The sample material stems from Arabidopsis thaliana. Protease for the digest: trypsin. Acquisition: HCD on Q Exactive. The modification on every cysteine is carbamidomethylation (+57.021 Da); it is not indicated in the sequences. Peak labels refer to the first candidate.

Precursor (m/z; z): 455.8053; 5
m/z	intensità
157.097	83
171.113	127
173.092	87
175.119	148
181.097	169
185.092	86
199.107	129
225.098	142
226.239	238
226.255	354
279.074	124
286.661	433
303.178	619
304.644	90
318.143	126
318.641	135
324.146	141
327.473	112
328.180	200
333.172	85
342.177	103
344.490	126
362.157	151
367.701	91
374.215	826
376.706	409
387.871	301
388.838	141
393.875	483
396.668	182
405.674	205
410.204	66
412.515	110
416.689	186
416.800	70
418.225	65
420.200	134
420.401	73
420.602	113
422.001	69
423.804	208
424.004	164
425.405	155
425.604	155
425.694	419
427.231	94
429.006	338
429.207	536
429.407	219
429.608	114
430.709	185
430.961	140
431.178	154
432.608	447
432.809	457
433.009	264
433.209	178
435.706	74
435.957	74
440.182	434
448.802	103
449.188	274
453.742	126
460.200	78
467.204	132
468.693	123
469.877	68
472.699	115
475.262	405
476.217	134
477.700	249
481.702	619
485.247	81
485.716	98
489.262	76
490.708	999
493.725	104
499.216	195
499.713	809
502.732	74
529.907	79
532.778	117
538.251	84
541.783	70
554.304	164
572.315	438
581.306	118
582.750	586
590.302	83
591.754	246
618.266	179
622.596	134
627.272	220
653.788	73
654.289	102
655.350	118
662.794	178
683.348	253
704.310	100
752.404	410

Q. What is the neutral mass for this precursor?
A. M = (m/z − 1.00728) × 5 = 2273.990 Da.

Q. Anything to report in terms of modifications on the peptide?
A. Yes, the peptide bears phosphorylation on T16.

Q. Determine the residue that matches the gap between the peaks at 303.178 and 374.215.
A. The residue mass of alanine (A) is 71.037, which matches the gap of 71.037.

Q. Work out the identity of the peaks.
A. 175.119 [y1 +R]; 303.178 [y3 +GA]; 374.215 [y4 +A]; 475.262 [y5 +T]; 572.315 [y6 +P]; 286.661 [y6++]; 425.694 [y8++ +PT(+79.97)]; 476.217 [y9++ +T]; 225.098 [b2 +HS]; 362.157 [b3 +H]; 499.216 [b4 +H]; 318.641 [b5++ +H]; 405.674 [b7++ +SS]; 449.188 [b8++ +S]; 499.713 [b9++ +T]; 591.754 [b11++ +PS]; 627.272 [b12++ +A]; 662.794 [b13++ +A]; 554.304 [y6-H2O]; 655.350 [y7-H3PO4]; 328.180 [y7-H3PO4++]; 752.404 [y8-H3PO4]; 376.706 [y8-H3PO4++]; 416.689 [y8-H2O++]; 427.231 [y9-H3PO4++]; 502.732 [y10-H2O++]; 538.251 [y11-H2O++]; 541.783 [y12-H3PO4++]; 618.266 [b5-H2O]; 396.668 [b7-H2O++]; 440.182 [b8-H2O++]; 490.708 [b9-H2O++]; 582.750 [b11-H2O++]; 653.788 [b13-H2O++]; 704.310 [b14-H2O++]; 157.097 [internal PS-CO]; 171.113 [internal TP-CO]; 173.092 [internal AT]; 181.097 [internal TP-H2O]; 185.092 [internal PS]; 199.107 [internal TP]; 279.074 [internal PT(+79.97)]; 654.289 [b13-H2O++ iso1]

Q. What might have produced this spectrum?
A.
1. HSHHHSSSTPSAATPT(+79.97)PTAGAR (high, 99%)

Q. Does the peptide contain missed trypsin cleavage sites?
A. None were missed.

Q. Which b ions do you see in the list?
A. b2, b3, b4, b5, b7, b8, b9, b11, b12 and b13.

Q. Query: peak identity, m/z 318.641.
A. The ion b5++ accounts for m/z 318.641: the first 5 residues (HSHHH), charge 2+.